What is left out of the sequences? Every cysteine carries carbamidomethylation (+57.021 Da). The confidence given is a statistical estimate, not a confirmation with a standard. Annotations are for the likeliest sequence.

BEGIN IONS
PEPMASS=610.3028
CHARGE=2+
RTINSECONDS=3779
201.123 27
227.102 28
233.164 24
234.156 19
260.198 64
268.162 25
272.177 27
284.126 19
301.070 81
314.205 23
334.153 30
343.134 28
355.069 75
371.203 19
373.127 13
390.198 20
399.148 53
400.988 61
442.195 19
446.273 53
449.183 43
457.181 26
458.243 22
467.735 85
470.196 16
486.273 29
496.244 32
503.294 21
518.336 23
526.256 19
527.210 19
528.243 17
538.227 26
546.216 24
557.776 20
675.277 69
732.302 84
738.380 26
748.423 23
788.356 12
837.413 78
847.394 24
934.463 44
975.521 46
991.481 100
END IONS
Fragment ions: y2 (260.198) | y3 (446.273) | y6 (837.413) | y7 (934.463) | y7^2+ (467.735) | y8 (991.481) | y8^2+ (496.244) | a2 (201.123) | internal-LGP (268.162) | internal-GPED (399.148) | internal-DFW (449.183) | internal-PEDFW (675.277) | internal-PEDFWI (788.356)
Best match: DLGPEDFWIK (firm, 98%)
Mods: none; Share of listed intensity explained: 42%; Bonds covered: 5 of 9; Measured neutral mass: 1218.591 Da; Stretches of unproven order: D1-L2, E5-F7, I9-K10

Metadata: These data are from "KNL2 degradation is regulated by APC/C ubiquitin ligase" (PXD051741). Sample from Arabidopsis thaliana. Sample conditions: extract: IgG bead affinity purification, in-gel tryptic digest. Proteolysis was carried out with trypsin. The instrument was maXis.